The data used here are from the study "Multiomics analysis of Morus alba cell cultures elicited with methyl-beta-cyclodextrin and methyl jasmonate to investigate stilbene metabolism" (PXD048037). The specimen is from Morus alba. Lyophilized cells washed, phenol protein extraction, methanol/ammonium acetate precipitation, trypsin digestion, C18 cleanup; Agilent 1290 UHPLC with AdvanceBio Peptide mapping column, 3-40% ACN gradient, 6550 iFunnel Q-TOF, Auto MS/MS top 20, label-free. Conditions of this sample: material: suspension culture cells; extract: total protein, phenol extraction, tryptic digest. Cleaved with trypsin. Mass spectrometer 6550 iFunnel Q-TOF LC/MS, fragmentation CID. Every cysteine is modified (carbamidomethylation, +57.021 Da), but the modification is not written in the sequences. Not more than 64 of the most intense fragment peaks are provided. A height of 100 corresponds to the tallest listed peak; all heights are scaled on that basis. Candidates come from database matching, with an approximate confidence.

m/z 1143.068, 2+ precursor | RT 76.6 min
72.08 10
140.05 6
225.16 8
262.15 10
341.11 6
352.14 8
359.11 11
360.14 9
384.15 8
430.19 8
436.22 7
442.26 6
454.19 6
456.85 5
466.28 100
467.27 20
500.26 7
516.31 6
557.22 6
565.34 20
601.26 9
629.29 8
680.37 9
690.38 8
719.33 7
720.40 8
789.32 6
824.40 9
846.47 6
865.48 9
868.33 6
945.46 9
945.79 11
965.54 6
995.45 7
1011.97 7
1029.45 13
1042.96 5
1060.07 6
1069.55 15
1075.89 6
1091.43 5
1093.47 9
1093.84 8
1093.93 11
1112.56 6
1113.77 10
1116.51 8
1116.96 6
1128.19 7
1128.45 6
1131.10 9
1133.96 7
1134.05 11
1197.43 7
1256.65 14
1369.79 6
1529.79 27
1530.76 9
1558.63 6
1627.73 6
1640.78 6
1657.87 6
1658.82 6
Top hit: VGEGDVAQCISGFTALDVPPPR 90%
Modified residues: only the fixed ones
Chemical formula: C99H157N27O33S
Calculated mass: 2284.1158 Da
Bond coverage: 7 of 21
From protein: Aspartic proteinase (L484_008067, W9RRG4)
Measured neutral mass: 2284.121 Da
Order not shown by the fragments: V1-Q8, C9-I10, G12-F13, T14-L16, P19-R22
Peaks accounted for:
mz,ion
72.08,immonium V
359.11,internal-GEGD
466.28,y(4)
565.34,y(5)
680.37,y(6)
846.47,y(8)-H2O
965.54,y(9)
1029.45,b(10)
1116.51,b(11)
1134.05,precursor-H2O(2+)
1256.65,y(12)
1529.79,y(14)
1640.78,y(15)-NH3